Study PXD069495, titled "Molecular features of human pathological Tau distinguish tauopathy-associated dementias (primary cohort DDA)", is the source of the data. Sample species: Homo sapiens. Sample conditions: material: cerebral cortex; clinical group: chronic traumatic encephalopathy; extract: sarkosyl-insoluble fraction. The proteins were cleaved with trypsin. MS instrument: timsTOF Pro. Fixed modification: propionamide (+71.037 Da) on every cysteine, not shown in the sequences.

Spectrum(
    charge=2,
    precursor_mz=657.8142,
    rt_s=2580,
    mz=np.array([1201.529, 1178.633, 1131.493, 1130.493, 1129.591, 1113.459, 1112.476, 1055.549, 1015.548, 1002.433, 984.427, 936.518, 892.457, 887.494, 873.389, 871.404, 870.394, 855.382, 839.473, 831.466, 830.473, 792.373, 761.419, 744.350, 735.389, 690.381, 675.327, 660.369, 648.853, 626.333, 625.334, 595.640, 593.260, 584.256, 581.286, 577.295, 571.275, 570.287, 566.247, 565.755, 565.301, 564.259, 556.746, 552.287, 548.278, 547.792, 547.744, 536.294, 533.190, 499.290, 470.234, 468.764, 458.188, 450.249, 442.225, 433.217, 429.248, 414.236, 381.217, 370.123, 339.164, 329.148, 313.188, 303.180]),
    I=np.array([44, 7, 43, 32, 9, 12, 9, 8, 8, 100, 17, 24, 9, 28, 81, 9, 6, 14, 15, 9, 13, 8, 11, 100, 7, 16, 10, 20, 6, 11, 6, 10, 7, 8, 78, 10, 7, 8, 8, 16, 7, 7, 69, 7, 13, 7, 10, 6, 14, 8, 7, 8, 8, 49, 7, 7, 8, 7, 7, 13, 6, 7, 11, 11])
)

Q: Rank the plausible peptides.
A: IAQEEYMFQR - 99%

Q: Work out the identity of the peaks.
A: y2 303.180, b3 313.188, internal-AQE 329.148, a4 414.236, y3-NH3 433.217, b4 442.225, y3 450.249, internal-AQEE 458.188, y8-H2O^2 556.746, y4-NH3 564.259, y8^2 565.755, b5 571.275, y4 581.286, y5 744.350, y6-H2O 855.382, y6 873.389, y7-H2O 984.427, y7 1002.433, y8-H2O 1112.476, y8-NH3 1113.459, y8 1130.493, y8 isotope 1131.493, y9 1201.529

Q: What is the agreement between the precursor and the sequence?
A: Calculated m/z: 657.8110; error: +4.9 ppm.

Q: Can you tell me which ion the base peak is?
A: m/z 744.350, ion y5, the last 5 residues (YMFQR), charge 1+.

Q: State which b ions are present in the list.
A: b3, b4 and b5.

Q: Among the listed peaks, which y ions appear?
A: y2, y3, y4, y5, y6, y7, y8 and y9.